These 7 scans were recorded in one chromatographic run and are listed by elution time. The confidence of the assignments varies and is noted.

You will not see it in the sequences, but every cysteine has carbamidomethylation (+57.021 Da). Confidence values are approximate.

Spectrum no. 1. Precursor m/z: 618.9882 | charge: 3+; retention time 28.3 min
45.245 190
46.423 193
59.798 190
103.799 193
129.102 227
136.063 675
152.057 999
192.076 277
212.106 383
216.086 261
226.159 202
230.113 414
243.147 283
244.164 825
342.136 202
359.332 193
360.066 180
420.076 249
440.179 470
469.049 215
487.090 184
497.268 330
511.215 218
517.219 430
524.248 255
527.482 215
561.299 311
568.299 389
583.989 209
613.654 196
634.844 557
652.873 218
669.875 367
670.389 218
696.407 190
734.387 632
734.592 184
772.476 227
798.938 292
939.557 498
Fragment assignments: 244.164 y2, 939.557 y9, 669.875 y14 2+, 734.387 y15 2+, 517.219 b5, 129.102 y1-H2O, 497.268 int. PAKAE
Match: SATQEAGAEAPAKAEAKPK
Confidence: 60%
Could also be: none of these, 40%

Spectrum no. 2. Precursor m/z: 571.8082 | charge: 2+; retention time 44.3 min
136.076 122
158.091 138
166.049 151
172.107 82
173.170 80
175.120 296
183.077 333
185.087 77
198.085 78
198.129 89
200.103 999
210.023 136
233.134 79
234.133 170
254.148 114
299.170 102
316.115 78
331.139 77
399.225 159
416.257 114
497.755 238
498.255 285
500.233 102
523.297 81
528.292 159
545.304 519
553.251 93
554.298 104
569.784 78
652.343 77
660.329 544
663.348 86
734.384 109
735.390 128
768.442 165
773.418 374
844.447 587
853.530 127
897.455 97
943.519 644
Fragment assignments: 175.120 y1, 416.257 y4, 545.304 y5, 660.329 y6, 773.418 y7, 844.447 y8, 943.519 y9, 200.103 b2, 299.170 b3, 158.091 y1-NH3, 183.077 b2-NH3, 172.107 a2, 316.115 int. DEA, 399.225 int. VALD
Match: AQVALDEAAVR
Confidence: 99%

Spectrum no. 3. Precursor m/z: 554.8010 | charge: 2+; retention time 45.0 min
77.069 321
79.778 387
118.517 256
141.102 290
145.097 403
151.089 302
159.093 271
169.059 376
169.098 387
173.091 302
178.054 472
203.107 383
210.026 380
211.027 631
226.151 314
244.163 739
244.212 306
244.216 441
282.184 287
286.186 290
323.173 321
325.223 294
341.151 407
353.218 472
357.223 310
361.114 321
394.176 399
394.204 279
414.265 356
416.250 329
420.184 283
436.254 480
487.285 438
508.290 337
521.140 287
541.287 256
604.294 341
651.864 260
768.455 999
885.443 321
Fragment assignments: 244.163 y2, 416.250 y4, 487.285 y5, 768.455 y8, 169.059 b2, 341.151 b4, 420.184 b5-H2O, 604.294 b7-H2O, 353.218 int. PALA
Match: (-17.03)-QGATPALATAPK
Confidence: 90%

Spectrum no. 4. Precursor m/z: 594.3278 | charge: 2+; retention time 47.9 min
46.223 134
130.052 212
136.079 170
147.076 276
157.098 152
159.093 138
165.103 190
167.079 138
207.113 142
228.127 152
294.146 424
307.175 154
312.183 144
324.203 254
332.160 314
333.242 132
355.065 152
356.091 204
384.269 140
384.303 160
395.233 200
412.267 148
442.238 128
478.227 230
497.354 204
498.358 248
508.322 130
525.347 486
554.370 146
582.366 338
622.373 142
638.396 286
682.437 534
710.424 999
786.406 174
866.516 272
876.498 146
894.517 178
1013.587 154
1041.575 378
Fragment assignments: 147.076 y1, 294.146 y2, 478.227 y4, 412.267 b4, 525.347 b5, 582.366 b6, 710.424 b7, 894.517 b9, 1041.575 b10, 130.052 y1-NH3, 324.203 b3-NH3, 395.233 b4-NH3, 508.322 b5-NH3, 876.498 b9-H2O, 384.269 a4, 497.354 a5, 554.370 a6, 682.437 a7, 866.516 a9, 1013.587 a10, 332.160 int. PSF
Match: LRAAIGQPSFQ
Confidence: 99%

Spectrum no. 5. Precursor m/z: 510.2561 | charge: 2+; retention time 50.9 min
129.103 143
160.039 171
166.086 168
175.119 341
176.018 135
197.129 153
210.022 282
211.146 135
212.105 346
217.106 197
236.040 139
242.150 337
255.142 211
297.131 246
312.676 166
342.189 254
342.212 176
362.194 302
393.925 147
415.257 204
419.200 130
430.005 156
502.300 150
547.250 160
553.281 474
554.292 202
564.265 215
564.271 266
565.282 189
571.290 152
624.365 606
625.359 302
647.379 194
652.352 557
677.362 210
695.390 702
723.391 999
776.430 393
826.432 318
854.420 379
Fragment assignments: 166.086 y1, 297.131 y2, 342.189 b3, 553.281 b5, 652.352 b6, 723.391 b7, 362.194 b7 2+, 854.420 b8, 419.200 b8-NH3 2+, 695.390 a7, 826.432 a8
Match: ANRPNVAMF
Confidence: 99%

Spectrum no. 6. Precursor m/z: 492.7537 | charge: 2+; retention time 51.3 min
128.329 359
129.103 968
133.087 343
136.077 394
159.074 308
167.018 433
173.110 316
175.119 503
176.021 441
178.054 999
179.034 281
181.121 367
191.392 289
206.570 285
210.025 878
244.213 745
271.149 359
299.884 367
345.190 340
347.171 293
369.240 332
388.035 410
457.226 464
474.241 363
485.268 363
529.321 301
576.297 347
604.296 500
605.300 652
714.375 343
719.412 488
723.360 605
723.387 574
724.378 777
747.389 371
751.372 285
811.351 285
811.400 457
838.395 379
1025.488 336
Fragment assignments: 714.375 y5, 271.149 b2, 457.226 b3, 604.296 b4, 751.372 b5, 838.395 b6, 129.103 y1-H2O, 576.297 a4
Match: NRWFFSK
Confidence: 90%

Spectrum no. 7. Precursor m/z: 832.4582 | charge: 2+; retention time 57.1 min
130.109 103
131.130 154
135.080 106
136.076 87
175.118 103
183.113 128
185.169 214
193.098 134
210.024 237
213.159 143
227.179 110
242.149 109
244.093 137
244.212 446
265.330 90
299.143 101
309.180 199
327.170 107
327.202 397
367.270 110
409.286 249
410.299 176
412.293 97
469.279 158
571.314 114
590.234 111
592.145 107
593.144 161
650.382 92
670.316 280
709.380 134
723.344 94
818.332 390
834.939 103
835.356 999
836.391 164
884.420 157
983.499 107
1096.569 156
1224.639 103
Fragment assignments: 175.118 y1, 670.316 y5, 884.420 y7, 983.499 y8, 1096.569 y9, 1224.639 y10, 213.159 b2, 327.202 b3
Match: VINIQLVVDHETQR
Confidence: 99%

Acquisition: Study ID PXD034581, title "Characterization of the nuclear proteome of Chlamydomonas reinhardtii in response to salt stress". The biological source of the sample is Chlamydomonas reinhardtii. Nuclei isolated and nuclear proteins extracted (CelLytic PN kit); DTT reduction, iodoacetamide alkylation, trypsin digestion, C18 STAGE-tip desalting; nanoLC (Acquity, BEH130 C18, 85 min gradient) with CaptiveSpray on a Q-TOF maXis 3G, LC-MS/MS. Sample conditions: strain: CC-503 cw92 mt+; material: cells; extract: nuclear proteins; medium: TAP medium; time: 24 h. Proteolysis was carried out with trypsin. Instrument used: maXis.